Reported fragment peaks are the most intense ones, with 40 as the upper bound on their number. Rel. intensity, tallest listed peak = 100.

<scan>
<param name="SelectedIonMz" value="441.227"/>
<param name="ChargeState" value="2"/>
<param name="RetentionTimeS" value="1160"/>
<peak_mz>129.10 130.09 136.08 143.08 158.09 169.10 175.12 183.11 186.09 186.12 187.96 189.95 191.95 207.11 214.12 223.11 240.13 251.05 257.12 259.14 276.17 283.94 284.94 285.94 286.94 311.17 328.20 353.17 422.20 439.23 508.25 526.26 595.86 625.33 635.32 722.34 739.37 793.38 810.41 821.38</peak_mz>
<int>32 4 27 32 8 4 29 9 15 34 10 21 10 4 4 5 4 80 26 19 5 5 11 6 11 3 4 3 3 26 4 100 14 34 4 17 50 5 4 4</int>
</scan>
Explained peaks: y(1) (175.12), y(2) (276.17), y(3) (439.23), y(4) (526.26), y(5) (625.33), y(6) (739.37), y(7) (810.41), b(2) (143.08), b(3) (257.12), y(1)-NH3 (158.09), y(2)-NH3 (259.14), y(3)-NH3 (422.20), y(4)-H2O (508.25), y(6)-NH3 (722.34), y(7)-NH3 (793.38), int(AN) (186.09), int(NV-CO) (186.12), int(NV) (214.12), imm(Y) (136.08)
Assignment: AANVSYTR
Probability: 99%
Formula: C37H60N12O13
Calculated monoisotopic mass: 880.4403 Da
Bond coverage: 7 of 7
Protein's organism: Plasmodium falciparum
Residues the ladder does not order: none

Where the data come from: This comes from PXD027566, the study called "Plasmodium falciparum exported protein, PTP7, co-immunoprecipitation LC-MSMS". The origin of the sample is Plasmodium falciparum 3D7. Sample conditions: material: infected red blood cells, mid-trophozoite stage; genotype: PTP7-GFP endogenous tag; treatment: GFP-Trap pull-down of PTP7-GFP; time: mid-trophozoite stage; medium: RPMI 1640 with human serum and AlbuMAX II, human red blood cells; extract: co-immunoprecipitation eluate (GFP-Trap). The protease here was trypsin. The data come from Q Exactive HF.